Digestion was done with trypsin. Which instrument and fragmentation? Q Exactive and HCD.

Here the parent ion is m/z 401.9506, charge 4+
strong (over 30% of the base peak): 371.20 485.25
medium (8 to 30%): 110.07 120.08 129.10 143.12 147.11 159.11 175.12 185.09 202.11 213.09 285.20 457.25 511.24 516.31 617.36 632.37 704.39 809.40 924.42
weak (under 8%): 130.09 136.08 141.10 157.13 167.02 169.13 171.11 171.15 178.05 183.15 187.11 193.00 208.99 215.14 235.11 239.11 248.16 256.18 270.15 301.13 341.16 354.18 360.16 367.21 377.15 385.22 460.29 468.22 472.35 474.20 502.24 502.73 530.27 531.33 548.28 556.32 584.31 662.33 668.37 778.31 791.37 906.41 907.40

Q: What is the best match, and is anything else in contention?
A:
* RVDNVPDFNYHTK (0.99)

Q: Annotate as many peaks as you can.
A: 485.25 b_4, 371.20 b_3, 213.09 internal PD, 110.07 Imm-H, 924.42 y_7, 185.09 internal PD-CO, 120.08 b_2-NH3++, 129.10 y_1-H2O, 809.40 y_6, 511.24 y_8++, 147.11 y_1, 457.25 a_4, 385.22 y_3, 662.33 y_5, 248.16 y_2, 468.22 b_4-NH3, 341.16 y_8+++, 556.32 a_5, 367.21 y_3-H2O, 136.08 Imm-Y, 548.28 y_4, 239.11 internal HT, 130.09 y_1-NH3, 906.41 y_7-H2O, 256.18 b_2, 502.24 y_8-H2O++, 584.31 b_5, 377.15 internal DFN, 301.13 internal YH, 907.40 y_7-NH3, 530.27 y_4-H2O, 502.73 y_8-NH3++, 360.16 internal PDF, 354.18 b_3-NH3